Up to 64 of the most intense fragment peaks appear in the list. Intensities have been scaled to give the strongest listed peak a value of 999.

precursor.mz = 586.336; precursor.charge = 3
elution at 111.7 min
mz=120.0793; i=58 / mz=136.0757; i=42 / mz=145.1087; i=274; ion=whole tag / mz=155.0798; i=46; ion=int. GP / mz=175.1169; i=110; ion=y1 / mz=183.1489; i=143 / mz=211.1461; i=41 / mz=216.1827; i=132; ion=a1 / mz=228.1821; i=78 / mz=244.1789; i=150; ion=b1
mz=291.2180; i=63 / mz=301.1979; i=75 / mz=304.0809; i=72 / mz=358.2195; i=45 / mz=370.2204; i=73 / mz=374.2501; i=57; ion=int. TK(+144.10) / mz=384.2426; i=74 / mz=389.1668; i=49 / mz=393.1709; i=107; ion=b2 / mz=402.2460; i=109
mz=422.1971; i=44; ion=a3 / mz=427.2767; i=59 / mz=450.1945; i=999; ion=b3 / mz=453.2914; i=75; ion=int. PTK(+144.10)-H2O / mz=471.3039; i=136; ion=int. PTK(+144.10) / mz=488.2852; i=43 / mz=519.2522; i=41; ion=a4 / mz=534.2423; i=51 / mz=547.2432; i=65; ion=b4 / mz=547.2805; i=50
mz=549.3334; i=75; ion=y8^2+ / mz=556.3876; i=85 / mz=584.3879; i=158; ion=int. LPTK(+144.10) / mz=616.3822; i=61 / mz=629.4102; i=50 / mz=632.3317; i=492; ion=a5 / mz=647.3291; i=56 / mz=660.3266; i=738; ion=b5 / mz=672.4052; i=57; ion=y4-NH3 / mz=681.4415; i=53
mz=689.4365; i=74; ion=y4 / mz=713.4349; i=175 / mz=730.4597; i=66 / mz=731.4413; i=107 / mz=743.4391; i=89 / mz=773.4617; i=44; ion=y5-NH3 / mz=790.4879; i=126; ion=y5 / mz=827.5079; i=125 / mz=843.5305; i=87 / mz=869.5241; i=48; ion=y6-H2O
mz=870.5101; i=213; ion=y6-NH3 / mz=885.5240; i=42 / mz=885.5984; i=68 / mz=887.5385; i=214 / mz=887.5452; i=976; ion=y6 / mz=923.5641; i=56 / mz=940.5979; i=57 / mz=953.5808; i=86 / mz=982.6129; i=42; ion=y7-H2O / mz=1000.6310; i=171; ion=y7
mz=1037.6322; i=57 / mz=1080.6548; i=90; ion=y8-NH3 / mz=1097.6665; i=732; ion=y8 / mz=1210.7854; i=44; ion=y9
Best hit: (+144.10)-VC(+45.99)GPIPLPTK(+144.10)IER [0.99]
Modified residues: an iTRAQ 4-plex tag on the N-terminus, methylthio (MMTS) blocking on C2 and an iTRAQ 4-plex tag on K10
Calculated mass: 1755.9983 Da
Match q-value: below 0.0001
Source protein: Small ribosomal subunit protein uS10 (rpsJ, B5ELX8)
Position in protein: 36-48
Order taken from the database: K10-E12

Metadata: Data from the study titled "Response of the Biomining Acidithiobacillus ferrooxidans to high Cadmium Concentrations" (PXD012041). The biological material was derived from Acidithiobacillus ferrooxidans ATCC 53993. Recorded for this sample: strain: ATCC 53993; material: cells; itraq mix: control (114), adapted to 100 mM CdSO4 (115), 60 min shock in 75 mM CdSO4 (116). Peptides were generated by digestion with trypsin. Note that the instrument was TripleTOF 5600.